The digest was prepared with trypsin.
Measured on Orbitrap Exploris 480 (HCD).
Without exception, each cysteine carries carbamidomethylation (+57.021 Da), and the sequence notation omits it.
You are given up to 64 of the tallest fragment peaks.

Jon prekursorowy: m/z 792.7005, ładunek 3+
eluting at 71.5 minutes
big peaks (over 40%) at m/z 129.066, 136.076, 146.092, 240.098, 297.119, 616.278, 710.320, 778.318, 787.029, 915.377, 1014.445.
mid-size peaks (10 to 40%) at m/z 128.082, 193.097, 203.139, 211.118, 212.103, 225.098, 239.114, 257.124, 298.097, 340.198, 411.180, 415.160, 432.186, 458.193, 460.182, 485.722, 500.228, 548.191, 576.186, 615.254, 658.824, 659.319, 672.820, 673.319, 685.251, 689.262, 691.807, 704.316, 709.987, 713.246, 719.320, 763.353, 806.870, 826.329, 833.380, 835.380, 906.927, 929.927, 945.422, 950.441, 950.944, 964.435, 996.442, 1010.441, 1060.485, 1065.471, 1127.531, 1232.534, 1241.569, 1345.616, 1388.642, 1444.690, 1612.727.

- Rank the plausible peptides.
  QQGYSTVSHFNIVHYDCHLA - very high, 99%

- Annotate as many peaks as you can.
  203.14: y2 +LA
340.20: y3 +H
500.23: y4 +C
615.25: y5 +D
778.32: y6 +Y
915.38: y7 +H
458.19: y7 2+
1014.45: y8 +V
1127.53: y9 +I
1241.57: y10 +N
1388.64: y11 +F
763.35: y12 2+ +H
1612.73: y13 +S
806.87: y13 2+
906.93: y15 2+ +TV
950.44: y16 2+ +S
1060.49: y18 2+ +GY
257.12: b2 +QQ
996.44: y8-H2O
239.11: b2-H2O
240.10: b2-NH3
297.12: b3-NH3
460.18: b4-NH3
833.38: b8-H2O
485.72: b9-H2O 2+
1232.53: b11-NH3
616.28: b11-H2O 2+
1345.62: b12-NH3
672.82: b12-H2O 2+
1444.69: b13-NH3
929.93: b16-H2O 2+
1010.44: b17-NH3 2+
787.03: p-NH3 3+
225.10: internal SH
298.10: internal CH
411.18: internal CHL
576.19: internal HYDC
136.08: imm Y
673.32: b12-H2O 2+ isotope
950.94: y16 2+ isotope

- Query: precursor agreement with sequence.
  From the calculated m/z, 792.6990, an error of +1.8 ppm follows.